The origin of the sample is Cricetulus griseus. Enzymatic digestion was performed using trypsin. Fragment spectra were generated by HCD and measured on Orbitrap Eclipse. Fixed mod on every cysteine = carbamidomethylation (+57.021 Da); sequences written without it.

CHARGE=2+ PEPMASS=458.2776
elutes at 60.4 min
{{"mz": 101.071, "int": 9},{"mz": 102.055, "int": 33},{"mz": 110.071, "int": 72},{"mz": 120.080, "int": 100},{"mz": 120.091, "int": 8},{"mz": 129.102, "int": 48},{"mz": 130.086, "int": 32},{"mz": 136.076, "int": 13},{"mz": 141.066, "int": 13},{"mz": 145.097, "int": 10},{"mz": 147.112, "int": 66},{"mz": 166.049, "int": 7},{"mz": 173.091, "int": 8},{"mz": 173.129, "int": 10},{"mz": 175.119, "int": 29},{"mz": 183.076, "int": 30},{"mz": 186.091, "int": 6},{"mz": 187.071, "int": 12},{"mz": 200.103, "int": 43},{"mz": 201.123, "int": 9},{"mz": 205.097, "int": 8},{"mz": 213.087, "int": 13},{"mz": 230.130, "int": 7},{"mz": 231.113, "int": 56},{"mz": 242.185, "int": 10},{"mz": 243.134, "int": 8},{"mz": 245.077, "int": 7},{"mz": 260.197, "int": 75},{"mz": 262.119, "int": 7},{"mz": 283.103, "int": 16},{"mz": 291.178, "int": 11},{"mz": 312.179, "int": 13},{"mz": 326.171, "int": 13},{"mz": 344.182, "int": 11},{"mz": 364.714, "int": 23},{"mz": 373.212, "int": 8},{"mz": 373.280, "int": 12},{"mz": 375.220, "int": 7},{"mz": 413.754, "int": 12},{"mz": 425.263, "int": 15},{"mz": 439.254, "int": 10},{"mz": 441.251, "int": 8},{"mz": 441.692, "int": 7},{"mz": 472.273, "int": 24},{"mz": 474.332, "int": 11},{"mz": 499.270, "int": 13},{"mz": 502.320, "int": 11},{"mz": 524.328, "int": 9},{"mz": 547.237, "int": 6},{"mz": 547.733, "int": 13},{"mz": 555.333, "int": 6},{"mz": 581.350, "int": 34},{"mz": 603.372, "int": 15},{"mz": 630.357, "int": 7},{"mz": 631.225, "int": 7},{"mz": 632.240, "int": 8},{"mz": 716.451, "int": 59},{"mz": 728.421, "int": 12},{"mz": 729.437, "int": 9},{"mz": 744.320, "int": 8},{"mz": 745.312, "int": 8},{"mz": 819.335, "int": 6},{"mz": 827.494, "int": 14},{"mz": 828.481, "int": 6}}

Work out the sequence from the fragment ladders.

The precursor has m/z 458.2776 and charge 2+, which gives a neutral mass of 914.541 Da.

Stepping through the y ions from the C-terminus, beginning from water plus a proton (19.018):
y1 147.112: +128.094 = K
y2 260.197: +113.085 = L/I
y3 373.280: +113.083 = L/I
y4 474.332: +101.052 = T
y5 603.372: +129.040 = E
y6 716.451: +113.079 = L/I
Last y -> MH+ (whole peptide): 199.10 = a gap that could be A + Q

The steps fix [gap 199.10]LETLLK, where a mass stands for residues that they leave open. Mass does not tell L from I, so L stands for either.

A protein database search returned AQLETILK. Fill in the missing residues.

The gap of 199.10 is AQ, calculated 199.096.
Whole peptide: calculated 914.544 Da, measured 914.541.

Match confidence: 99%
Fragment ions: 101.071: immonium Q, 102.055: immonium E, 129.102: y_1-H2O, 130.086: y_1-NH3, 147.112: y_1, 183.076: b_2-NH3, 200.103: b_2, 242.185: y_2-H2O, 260.197: y_2, 326.171: int LET-H2O, 344.182: int LET, 373.280: y_3, 413.754: y_7-H2O 2+, 474.332: y_4, 603.372: y_5, 716.451: y_6, 827.494: y_7-NH3